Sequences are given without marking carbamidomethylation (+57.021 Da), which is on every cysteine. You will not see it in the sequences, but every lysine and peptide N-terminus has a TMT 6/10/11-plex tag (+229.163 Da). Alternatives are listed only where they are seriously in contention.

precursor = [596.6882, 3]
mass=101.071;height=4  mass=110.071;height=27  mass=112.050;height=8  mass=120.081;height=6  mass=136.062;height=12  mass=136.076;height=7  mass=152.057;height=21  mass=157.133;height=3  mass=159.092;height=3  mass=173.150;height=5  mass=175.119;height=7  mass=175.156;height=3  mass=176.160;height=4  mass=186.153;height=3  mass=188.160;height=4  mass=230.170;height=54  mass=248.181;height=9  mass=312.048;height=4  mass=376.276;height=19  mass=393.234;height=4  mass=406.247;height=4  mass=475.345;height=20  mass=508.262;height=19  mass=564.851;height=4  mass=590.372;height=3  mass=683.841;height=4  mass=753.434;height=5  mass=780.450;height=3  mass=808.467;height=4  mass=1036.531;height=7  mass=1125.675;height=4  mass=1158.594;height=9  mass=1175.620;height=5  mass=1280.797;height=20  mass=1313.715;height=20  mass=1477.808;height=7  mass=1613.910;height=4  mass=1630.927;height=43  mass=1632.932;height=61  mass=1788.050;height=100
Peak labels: 376.276 -> y1 | 475.345 -> y2 | 590.372 -> y3 | 753.434 -> y4 | 1280.797 -> y7 | 393.234 -> b1 | 508.262 -> b2 | 1313.715 -> b7 | 1788.050 -> prec | 136.076 -> immonium Y | 230.170 -> intact tag
Candidate: YDGLKYDVK - 99%
Modifications: only the fixed ones; Monoisotopic mass: 1787.0438 Da; Precursor error: -0.6 ppm; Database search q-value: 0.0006

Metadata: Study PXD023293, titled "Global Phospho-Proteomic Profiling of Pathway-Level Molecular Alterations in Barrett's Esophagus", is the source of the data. Origin (species): Homo sapiens. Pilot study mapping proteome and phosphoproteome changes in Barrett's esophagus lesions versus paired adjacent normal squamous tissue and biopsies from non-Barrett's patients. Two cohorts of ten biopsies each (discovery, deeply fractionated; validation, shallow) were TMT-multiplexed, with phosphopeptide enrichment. Sample details: material: esophageal biopsy; multiplexed: Barrett's esophagus, paired adjacent normal and non-Barrett's control biopsies. enzyme=trypsin. Instrument of acquisition: Q Exactive HF-X. The peak lists were processed by MaxQuant, which moves fragments of known charge to their 1+ m/z.